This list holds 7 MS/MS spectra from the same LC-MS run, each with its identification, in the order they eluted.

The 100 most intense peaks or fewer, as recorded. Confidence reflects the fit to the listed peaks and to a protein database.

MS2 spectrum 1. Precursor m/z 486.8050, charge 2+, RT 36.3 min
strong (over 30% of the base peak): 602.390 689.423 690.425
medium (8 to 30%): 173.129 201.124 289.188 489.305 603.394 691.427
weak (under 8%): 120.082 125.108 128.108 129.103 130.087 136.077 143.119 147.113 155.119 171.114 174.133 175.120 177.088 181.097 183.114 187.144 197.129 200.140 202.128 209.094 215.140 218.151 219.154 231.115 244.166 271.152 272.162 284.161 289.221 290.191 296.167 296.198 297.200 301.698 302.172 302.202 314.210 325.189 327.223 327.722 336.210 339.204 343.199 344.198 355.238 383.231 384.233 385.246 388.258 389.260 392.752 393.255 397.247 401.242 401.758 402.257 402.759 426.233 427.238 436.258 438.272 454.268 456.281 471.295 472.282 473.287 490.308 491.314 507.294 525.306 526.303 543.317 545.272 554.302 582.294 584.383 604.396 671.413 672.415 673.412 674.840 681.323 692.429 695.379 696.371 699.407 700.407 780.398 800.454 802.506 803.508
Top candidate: (ac)-KISLTVAAK - 90%
Error: -6.2 ppm | Explained intensity: 84% | Source protein: Reticulophagy regulator 1 (RETREG1, Q9H6L5) | Residues: 291-299 | Species: Homo sapiens
Fragment ions: 129.103 y1-H2O, 130.087 y1-NH3, 143.119 a1, 147.113 y1, 171.114 b1, 187.144 int(LT-CO), 197.129 int(LT-H2O), 200.140 y2-H2O, 201.124 y2-NH3, 202.128 y2-NH3 iso1, 215.140 int(LT), 218.151 y2, 219.154 y2 iso1, 272.162 y3-NH3, 284.161 int(SLT-H2O), 289.188 y3, 290.191 y3 iso1, 296.198 int(ISL-H2O), 297.200 int(ISL-H2O) iso1, 301.698 y6++, 302.172 int(SLT), 302.202 y6++ iso1, 314.210 int(ISL), 336.210 y7-H2O++, 343.199 int(TVAA), 385.246 int(LTVA), 388.258 y4, 389.260 y4 iso1, 392.752 y8-H2O++, 393.255 y8-H2O++ iso1, 401.242 int(SLTV), 401.758 y8++, 402.257 y8++ iso1, 402.759 y8++ iso2, 471.295 y5-H2O, 472.282 y5-NH3, 473.287 y5-NH3 iso1, 489.305 y5, 490.308 y5 iso1, 491.314 y5 iso2, 584.383 y6-H2O, 602.390 y6, 603.394 y6 iso1, 604.396 y6 iso2, 671.413 y7-H2O, 672.415 y7-H2O iso1, 673.412 y7-H2O iso2, 689.423 y7, 690.425 y7 iso1, 691.427 y7 iso2, 692.429 y7 iso3, 802.506 y8, 803.508 y8 iso1

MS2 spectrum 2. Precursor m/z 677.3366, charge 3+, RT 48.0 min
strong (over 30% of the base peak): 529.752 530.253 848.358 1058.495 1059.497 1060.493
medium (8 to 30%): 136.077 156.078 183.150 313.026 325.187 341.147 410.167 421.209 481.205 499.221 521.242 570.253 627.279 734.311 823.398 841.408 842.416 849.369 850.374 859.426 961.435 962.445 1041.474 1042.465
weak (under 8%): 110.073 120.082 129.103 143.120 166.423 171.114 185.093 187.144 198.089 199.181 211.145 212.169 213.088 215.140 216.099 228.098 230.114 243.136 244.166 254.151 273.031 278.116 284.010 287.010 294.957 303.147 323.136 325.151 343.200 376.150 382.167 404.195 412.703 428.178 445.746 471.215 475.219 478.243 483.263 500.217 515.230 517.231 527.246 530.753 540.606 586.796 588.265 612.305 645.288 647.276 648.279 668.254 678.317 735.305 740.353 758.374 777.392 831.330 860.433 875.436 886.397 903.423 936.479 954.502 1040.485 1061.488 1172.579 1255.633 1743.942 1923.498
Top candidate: ETQSAAGLTLPLNSDQTFH - 99%
Error: +6.3 ppm | Explained intensity: 76% | Source protein: Reticulophagy regulator 1 (RETREG1, Q9H6L5) | Residues: 389-407 | Species: Homo sapiens
Fragment ions: 110.073 immonium H, 120.082 immonium F, 143.120 int(GL-CO), 156.078 y1, 171.114 int(GL), 183.150 int(LP-CO), 187.144 int(LT-CO), 198.089 int(QS-H2O), 211.145 int(LP), 213.088 b2-H2O, 215.140 int(LT), 216.099 int(QS), 230.114 int(TQ), 303.147 y2, 325.187 int(PLN), 341.147 b3-H2O, 343.200 int(AGLT), 404.195 y3, 428.178 b4-H2O, 499.221 b5-H2O, 515.230 y4-NH3, 517.231 b5, 521.242 y9-NH3++, 527.246 int(PLNSD), 529.752 y9++, 530.253 y9++ iso1, 530.753 y9++ iso2, 570.253 b6-H2O, 588.265 b6, 627.279 b7-H2O, 645.288 b7, 647.276 y5, 648.279 y5 iso1, 734.311 y6, 758.374 b8, 831.330 y7-NH3, 841.408 b9-H2O, 842.416 b9-H2O iso1, 848.358 y7, 849.369 y7 iso1, 850.374 y7 iso2, 859.426 b9, 860.433 b9 iso1, 954.502 b10-H2O, 961.435 y8, 962.445 y8 iso1, 1040.485 y9-H2O, 1041.474 y9-NH3, 1058.495 y9, 1059.497 y9 iso1, 1060.493 y9 iso2, 1061.488 y9 iso3

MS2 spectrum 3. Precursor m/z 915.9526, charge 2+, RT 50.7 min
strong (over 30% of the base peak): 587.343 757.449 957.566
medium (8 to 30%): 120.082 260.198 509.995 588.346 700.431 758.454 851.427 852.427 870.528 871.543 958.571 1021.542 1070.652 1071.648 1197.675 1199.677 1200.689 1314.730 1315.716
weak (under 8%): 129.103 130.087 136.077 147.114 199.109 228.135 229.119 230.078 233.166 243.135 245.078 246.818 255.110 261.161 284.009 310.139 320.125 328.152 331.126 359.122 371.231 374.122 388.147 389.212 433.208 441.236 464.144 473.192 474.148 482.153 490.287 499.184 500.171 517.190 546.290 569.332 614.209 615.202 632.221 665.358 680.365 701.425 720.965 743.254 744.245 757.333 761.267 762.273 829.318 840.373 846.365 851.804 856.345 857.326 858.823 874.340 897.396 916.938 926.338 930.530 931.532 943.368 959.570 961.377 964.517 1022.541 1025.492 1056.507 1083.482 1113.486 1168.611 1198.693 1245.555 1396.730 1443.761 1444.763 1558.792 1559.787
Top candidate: GTNDEDELSLGLPTELK - 90%
Error: +0.7 ppm | Explained intensity: 73% | Source protein: Reticulophagy regulator 1 (RETREG1, Q9H6L5) | Residues: 358-374 | Species: Homo sapiens
Fragment ions: 129.103 y1-H2O, 130.087 y1-NH3, 147.114 y1, 199.109 int(PT), 230.078 int(ND), 243.135 int(EL), 245.078 int(DE), 255.110 b3-H2O, 260.198 y2, 310.139 int(PTE-H2O), 328.152 int(PTE), 331.126 int(TND), 359.122 int(NDE), 371.231 y3-H2O, 374.122 int(EDE), 388.147 b4, 441.236 int(LPTE), 474.148 int(NDED), 490.287 y4, 499.184 b5-H2O, 500.171 b5-NH3, 517.190 b5, 569.332 y5-H2O, 587.343 y5, 588.346 y5 iso1, 614.209 b6-H2O, 615.202 b6-NH3, 632.221 b6, 700.431 y6, 743.254 b7-H2O, 744.245 b7-NH3, 757.449 y7, 758.454 y7 iso1, 761.267 b7, 762.273 b7 iso1, 856.345 b8-H2O, 857.326 b8-NH3, 870.528 y8, 874.340 b8, 943.368 b9-H2O, 957.566 y9, 958.571 y9 iso1, 959.570 y9 iso2, 961.377 b9, 1070.652 y10, 1071.648 y10 iso1, 1113.486 b11-H2O, 1199.677 y11, 1200.689 y11 iso1, 1314.730 y12, 1443.761 y13, 1444.763 y13 iso1, 1558.792 y14, 1559.787 y14 iso1

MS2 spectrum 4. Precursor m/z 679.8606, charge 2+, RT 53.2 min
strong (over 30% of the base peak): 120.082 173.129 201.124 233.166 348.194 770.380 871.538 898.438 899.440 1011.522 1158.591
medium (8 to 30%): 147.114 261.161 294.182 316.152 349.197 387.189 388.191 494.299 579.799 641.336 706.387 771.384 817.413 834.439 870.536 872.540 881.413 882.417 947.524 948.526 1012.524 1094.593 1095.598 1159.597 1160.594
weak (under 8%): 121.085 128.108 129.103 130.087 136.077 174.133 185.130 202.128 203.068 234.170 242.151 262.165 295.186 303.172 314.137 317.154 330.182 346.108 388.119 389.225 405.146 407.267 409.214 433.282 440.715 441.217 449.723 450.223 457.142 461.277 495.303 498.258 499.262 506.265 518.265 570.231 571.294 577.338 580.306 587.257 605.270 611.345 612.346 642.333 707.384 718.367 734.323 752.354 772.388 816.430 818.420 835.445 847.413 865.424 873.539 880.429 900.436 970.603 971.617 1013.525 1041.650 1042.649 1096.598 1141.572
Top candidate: SIFLQEM(ox)SLFK - 99%
Error: +8.4 ppm | Explained intensity: 79% | Source protein: Reticulophagy regulator 1 (RETREG1, Q9H6L5) | Residues: 179-189 | Species: Homo sapiens
Fragment ions: 120.082 immonium F, 121.085 immonium F iso1, 129.103 y1-H2O, 130.087 y1-NH3, 147.114 y1, 173.129 a2, 174.133 a2 iso1, 201.124 b2, 202.128 b2 iso1, 233.166 int(IF-CO), 234.170 int(IF-CO) iso1, 242.151 int(LQ), 261.161 int(IF), 262.165 int(IF) iso1, 294.182 y2, 295.186 y2 iso1, 330.182 b3-H2O, 348.194 b3, 349.197 b3 iso1, 405.146 int(QEM(ox)), 407.267 y3, 433.282 a4, 440.715 y7-H2O++, 441.217 y7-H2O++ iso1, 449.723 y7++, 450.223 y7++ iso1, 461.277 b4, 494.299 y4, 495.303 y4 iso1, 506.265 y8++, 518.265 int(FLQE), 577.338 y5-CH4SO, 579.799 y9++, 580.306 y9++ iso1, 641.336 y5, 642.333 y5 iso1, 770.380 y6, 771.384 y6 iso1, 772.388 y6 iso2, 834.439 y7-CH4SO, 835.445 y7-CH4SO iso1, 847.413 b7-H2O, 865.424 b7, 880.429 y7-H2O, 881.413 y7-NH3, 882.417 y7-NH3 iso1, 898.438 y7, 899.440 y7 iso1, 900.436 y7 iso2, 947.524 y8-CH4SO, 948.526 y8-CH4SO iso1, 1011.522 y8, 1012.524 y8 iso1, 1013.525 y8 iso2, 1094.593 y9-CH4SO, 1095.598 y9-CH4SO iso1, 1096.598 y9-CH4SO iso2, 1141.572 y9-NH3, 1158.591 y9, 1159.597 y9 iso1, 1160.594 y9 iso2

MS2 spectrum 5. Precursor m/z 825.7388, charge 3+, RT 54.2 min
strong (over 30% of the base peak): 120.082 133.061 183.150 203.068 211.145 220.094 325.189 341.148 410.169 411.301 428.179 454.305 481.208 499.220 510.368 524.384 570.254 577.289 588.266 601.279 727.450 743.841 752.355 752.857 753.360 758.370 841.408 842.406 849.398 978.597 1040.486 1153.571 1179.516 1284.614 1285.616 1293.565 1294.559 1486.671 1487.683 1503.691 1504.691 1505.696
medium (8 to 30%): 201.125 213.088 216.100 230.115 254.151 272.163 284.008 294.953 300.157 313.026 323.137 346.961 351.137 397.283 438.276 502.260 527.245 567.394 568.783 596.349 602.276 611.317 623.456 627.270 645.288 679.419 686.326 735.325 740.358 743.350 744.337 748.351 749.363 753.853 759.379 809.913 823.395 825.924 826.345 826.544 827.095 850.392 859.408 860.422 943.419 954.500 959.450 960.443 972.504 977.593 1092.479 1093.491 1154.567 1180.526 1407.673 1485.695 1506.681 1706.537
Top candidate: ETQSAAGLTLPLNSDQTFHLMSN - 99%
Error: +8.0 ppm | Explained intensity: 67% | Source protein: Reticulophagy regulator 1 (RETREG1, Q9H6L5) | Residues: 389-411 | Species: Homo sapiens
Fragment ions: 120.082 immonium F, 133.061 y1, 183.150 int(LP-CO), 203.068 y2-NH3, 211.145 int(LP), 213.088 b2-H2O, 216.100 int(QS), 220.094 y2, 230.115 int(TQ), 254.151 int(GLT-H2O), 272.163 int(GLT), 325.189 int(PLN), 341.148 b3-H2O, 351.137 y3, 428.179 b4-H2O, 438.276 int(LPLN), 499.220 b5-H2O, 527.245 int(PLNSD), 570.254 b6-H2O, 588.266 b6, 601.279 y5, 627.270 b7-H2O, 645.288 b7, 740.358 b8-H2O, 743.350 y13-H2O++, 743.841 y13-NH3++, 744.337 y13-NH3++ iso1, 748.351 y6, 752.355 y13++, 752.857 y13++ iso1, 753.360 y13++ iso2, 758.370 b8, 759.379 b8 iso1, 841.408 b9-H2O, 842.406 b9-H2O iso1, 849.398 y7, 859.408 b9, 954.500 b10-H2O, 959.450 y8-H2O, 960.443 y8-NH3, 972.504 b10, 1092.479 y9, 1093.491 y9 iso1, 1179.516 y10, 1180.526 y10 iso1, 1293.565 y11, 1294.559 y11 iso1, 1485.695 y13-H2O, 1486.671 y13-NH3, 1487.683 y13-NH3 iso1, 1503.691 y13, 1504.691 y13 iso1, 1505.696 y13 iso2

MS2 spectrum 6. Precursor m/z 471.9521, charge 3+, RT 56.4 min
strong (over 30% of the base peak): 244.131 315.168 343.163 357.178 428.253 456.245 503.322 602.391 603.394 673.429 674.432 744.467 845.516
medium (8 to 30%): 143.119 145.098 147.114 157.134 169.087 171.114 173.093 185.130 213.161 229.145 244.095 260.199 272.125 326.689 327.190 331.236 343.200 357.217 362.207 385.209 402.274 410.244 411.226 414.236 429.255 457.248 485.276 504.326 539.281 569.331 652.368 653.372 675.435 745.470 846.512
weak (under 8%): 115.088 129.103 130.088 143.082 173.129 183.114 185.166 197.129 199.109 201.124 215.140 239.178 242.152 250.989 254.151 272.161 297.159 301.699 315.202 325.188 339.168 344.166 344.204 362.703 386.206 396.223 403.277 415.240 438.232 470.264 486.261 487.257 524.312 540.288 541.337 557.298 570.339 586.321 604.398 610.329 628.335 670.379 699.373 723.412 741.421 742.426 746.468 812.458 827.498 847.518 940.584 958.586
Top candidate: LAGDVITAAVTAAIK - 99%
Error: +7.5 ppm | Explained intensity: 83% | Source protein: Reticulophagy regulator 1 (RETREG1, Q9H6L5) | Residues: 412-426 | Species: Homo sapiens
Fragment ions: 115.088 int(AA-CO), 129.103 y1-H2O, 130.088 y1-NH3, 143.082 int(AA), 143.119 int(AV-CO), 145.098 int(TA-CO), 147.114 y1, 157.134 a2, 171.114 int(AV), 173.093 int(TA), 173.129 int(VT-CO), 183.114 int(VT-H2O), 185.130 b2, 185.166 int(VI-CO), 197.129 int(IT-H2O), 201.124 int(VT), 213.161 int(VI), 215.140 int(IT), 242.152 b3, 244.095 int(AGD), 244.131 int(TAA), 254.151 int(AVT-H2O), 260.199 y2, 272.125 int(GDV), 272.161 int(AVT), 301.699 y6++, 331.236 y3, 339.168 b4-H2O, 343.163 int(AGDV), 343.200 int(TAAV), 344.166 int(AGDV) iso1, 344.204 int(TAAV) iso1, 357.178 b4, 357.217 int(ITAA), 385.209 int(GDVI), 402.274 y4, 403.277 y4 iso1, 428.253 a5, 429.255 a5 iso1, 456.245 b5, 457.248 b5 iso1, 503.322 y5, 504.326 y5 iso1, 541.337 a6, 569.331 b6, 570.339 b6 iso1, 602.391 y6, 603.394 y6 iso1, 604.398 y6 iso2, 652.368 b7-H2O, 653.372 b7-H2O iso1, 670.379 b7, 673.429 y7, 674.432 y7 iso1, 675.435 y7 iso2, 723.412 b8-H2O, 741.421 b8, 742.426 b8 iso1, 744.467 y8, 745.470 y8 iso1, 746.468 y8 iso2, 812.458 b9, 827.498 y9-H2O, 845.516 y9, 846.512 y9 iso1, 847.518 y9 iso2, 940.584 y10-H2O

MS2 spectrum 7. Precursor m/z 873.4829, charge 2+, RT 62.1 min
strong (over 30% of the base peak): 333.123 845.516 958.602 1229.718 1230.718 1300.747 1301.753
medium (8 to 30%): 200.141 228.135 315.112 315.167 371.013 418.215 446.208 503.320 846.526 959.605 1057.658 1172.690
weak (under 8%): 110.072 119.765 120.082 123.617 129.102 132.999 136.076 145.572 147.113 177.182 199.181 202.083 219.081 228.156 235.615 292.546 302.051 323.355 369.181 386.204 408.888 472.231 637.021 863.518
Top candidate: MSNLAGDVITAAVTAAIK - 99%
Error: +6.8 ppm | Explained intensity: 85% | Source protein: Reticulophagy regulator 1 (RETREG1, Q9H6L5) | Residues: 409-426 | Species: Homo sapiens
Fragment ions: 129.102 y1-H2O, 147.113 y1, 200.141 int(NL-CO), 202.083 int(SN), 219.081 b2, 228.135 int(NL), 315.112 b3-H2O, 315.167 int(SNL), 333.123 b3, 386.204 int(SNLA), 418.215 a4, 446.208 b4, 503.320 y5, 845.516 y9, 846.526 y9 iso1, 958.602 y10, 959.605 y10 iso1, 1057.658 y11, 1172.690 y12, 1229.718 y13, 1230.718 y13 iso1, 1300.747 y14, 1301.753 y14 iso1

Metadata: Derived from Homo sapiens. The fragments were produced by HCD.